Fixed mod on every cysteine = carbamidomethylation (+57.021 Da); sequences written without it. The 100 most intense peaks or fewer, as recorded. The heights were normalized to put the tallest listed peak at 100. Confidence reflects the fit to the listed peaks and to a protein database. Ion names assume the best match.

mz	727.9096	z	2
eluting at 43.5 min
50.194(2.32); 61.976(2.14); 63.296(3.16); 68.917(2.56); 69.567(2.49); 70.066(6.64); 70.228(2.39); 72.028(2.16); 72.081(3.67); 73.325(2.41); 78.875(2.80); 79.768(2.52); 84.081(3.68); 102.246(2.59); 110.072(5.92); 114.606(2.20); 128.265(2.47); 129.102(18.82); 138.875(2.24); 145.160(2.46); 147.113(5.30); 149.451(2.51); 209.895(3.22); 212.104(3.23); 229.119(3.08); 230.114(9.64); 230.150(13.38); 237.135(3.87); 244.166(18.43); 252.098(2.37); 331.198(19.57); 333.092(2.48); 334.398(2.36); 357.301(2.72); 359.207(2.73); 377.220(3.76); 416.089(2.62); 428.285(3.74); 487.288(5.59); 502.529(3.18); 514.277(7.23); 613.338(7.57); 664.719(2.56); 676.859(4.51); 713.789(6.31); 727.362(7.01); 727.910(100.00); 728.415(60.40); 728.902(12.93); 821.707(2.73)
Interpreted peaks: 147.113 is y1; 244.166 is y2; 331.198 is y3; 487.288 is y5; 613.338 is y11++; 230.150 is b2; 377.220 is b3; 514.277 is b4; 129.102 is y1-H2O; 359.207 is b3-H2O; 727.910 is precursor++; 70.066 is Imm-P; 72.081 is Imm-V; 84.081 is Imm-K-NH3; 110.072 is Imm-H; 728.415 is precursor++ 13C
Best match: TKFHNVLQGVSPK
Assignment confidence: firm
Mods: none | Intensity explained: 71% | Backbone bonds with an ion: 7 of 12 | Protein match: Trehalose synthase (CNAG_03113, J9VPC4) | Position in protein: 282-294 | Neutral mass: 1453.805 Da

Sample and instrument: Species of origin: Cryptococcus neoformans VNI. The study asks how combined iron and copper exposure changes the cytoplasmic proteome of two clinical isolates of Cryptococcus neoformans var. grubii VNI with high and low pathogenicity. Each isolate was grown in minimal medium with or without 50 µM iron plus 500 µM copper, in four biological replicates, and the conditions were compared by label-free quantitative proteomics. Experimental condition: strain: clinical isolate 2807 (VNI); material: cytoplasmic protein extract of yeast cells; medium: minimal medium. The sample was digested using trypsin. The spectra were recorded on Q Exactive HF.